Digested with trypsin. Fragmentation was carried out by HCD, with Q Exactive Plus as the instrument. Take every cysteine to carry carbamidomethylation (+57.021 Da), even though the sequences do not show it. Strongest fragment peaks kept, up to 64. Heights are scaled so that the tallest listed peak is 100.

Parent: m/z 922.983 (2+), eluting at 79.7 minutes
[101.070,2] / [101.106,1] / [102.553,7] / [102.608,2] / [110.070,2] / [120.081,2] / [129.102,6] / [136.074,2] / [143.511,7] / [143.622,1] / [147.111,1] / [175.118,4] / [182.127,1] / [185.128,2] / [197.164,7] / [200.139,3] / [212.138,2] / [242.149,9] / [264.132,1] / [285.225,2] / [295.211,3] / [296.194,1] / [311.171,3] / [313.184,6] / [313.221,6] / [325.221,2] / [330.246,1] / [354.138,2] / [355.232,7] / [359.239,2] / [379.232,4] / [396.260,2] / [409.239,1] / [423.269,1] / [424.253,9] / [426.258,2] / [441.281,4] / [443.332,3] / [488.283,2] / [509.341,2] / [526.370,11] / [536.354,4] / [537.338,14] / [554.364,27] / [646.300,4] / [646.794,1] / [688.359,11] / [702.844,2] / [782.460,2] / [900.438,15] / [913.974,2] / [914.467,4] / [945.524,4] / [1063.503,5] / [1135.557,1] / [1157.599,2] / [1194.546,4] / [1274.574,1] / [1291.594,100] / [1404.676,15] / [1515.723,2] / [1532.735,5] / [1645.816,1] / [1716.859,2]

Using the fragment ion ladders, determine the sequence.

For the precursor at m/z 922.983 in charge state 2+, the neutral mass is 1843.951 Da.

y fragments, read from the C-terminus, starting with one water and one proton (19.018):
y1 175.118: +156.100 = R
y3 359.239: +184.121 = maybe A + L/I; order not shown
y4 488.283: +129.044 = E
y6 688.359: +200.076 = maybe A + E; order not shown
y8 900.438: +212.079 = maybe D + P; order not shown
y9 1063.503: +163.065 = Y
y10 1194.546: +131.043 = M
y11 1291.594: +97.048 = P
y12 1404.676: +113.082 = L/I
y13 1532.735: +128.059 = Q
y14 1645.816: +113.081 = L/I
y15 1716.859: +71.043 = A
From the last y ion to the whole peptide (MH+): 128.10 = K

We read the b series from the N-terminus, starting from a proton (1.007):
b2 200.139: +199.132 = maybe A + K; order not shown
b3 313.221: +113.082 = L/I
b4 441.281: +128.060 = Q
b5 554.364: +113.083 = L/I
b7 782.460: +228.096 = maybe D + L/I, or E + V, or M + P, or N + N; order not shown
b8 945.524: +163.064 = Y
b10 1157.599: +212.075 = maybe D + P; order not shown

Reading, N- to C-terminus: KALQLPMY(212.075 Da)(200.076 Da)E(184.121 Da)R (unresolved stretches are given as masses). L is written for L/I.

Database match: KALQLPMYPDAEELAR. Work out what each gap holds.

212.075 = PD (calculated 212.080)
200.076 = AE (calculated 200.080)
184.121 = LA (calculated 184.121)
Whole peptide: calculated 1843.950 Da, measured 1843.951.

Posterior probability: 0.99
Assignments:
101.070	imm(Q)
101.106	a1
136.074	imm(Y)
175.118	y1
182.127	b2-H2O
185.128	int(AL)
200.139	b2
242.149	int(LQ)
285.225	a3
295.211	b3-H2O
296.194	b3-NH3
313.184	int(ALQ)
313.221	b3
355.232	int(LQL)
359.239	y3
423.269	b4-H2O
424.253	b4-NH3
441.281	b4
488.283	y4
526.370	a5
536.354	b5-H2O
537.338	b5-NH3
554.364	b5
646.300	y11++
688.359	y6
702.844	y12++
782.460	b7
900.438	y8
913.974	precursor-H2O++
914.467	precursor-NH3++
945.524	b8
1063.503	y9
1157.599	b10
1194.546	y10
1274.574	y11-NH3
1291.594	y11
1404.676	y12
1515.723	y13-NH3
1532.735	y13
1645.816	y14
1716.859	y15